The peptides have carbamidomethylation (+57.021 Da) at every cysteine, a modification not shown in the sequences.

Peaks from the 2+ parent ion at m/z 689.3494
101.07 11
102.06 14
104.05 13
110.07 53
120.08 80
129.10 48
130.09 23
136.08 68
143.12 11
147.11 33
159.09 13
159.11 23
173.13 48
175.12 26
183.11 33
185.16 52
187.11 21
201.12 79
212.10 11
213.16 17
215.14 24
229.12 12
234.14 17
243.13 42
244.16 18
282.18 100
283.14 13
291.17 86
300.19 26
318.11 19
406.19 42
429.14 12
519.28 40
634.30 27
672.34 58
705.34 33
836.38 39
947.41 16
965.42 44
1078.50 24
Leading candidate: LSVIEMADLDGSK
Probability correct: 0.99
Next best: none in contention
Mods: none
Molecular formula: C58H100N14O22S
Monoisotopic mass: 1376.6857 Da
Precursor mass error: -1.1 ppm
Share of listed intensity explained: 73%
Bond coverage: 11 of 12
Protein: Pro-epidermal growth factor (Egf, P07522)
Fragment annotation: 102.06 (imm(E)) | 104.05 (imm(M)) | 129.10 (y1-H2O) | 130.09 (y1-NH3) | 147.11 (y1) | 159.11 (int. SV-CO) | 173.13 (a2) | 183.11 (b2-H2O) | 185.16 (int. VI-CO) | 187.11 (int. SV) | 201.12 (b2) | 213.16 (int. VI) | 215.14 (int. IE-CO) | 229.12 (int. DL) | 234.14 (y2) | 243.13 (int. IE) | 282.18 (b3-H2O) | 291.17 (y3) | 300.19 (b3) | 318.11 (int. MAD) | 406.19 (y4) | 519.28 (y5) | 634.30 (y6) | 705.34 (y7) | 836.38 (y8) | 947.41 (y9-H2O) | 965.42 (y9) | 1078.50 (y10)

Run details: Sample: Rattus norvegicus. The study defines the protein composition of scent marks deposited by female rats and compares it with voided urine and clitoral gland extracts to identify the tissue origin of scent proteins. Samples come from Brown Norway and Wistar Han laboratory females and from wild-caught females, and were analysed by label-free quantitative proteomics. The sample: method: nanoLC-MS/MS, data-dependent acquisition, label-free. Protease: trypsin.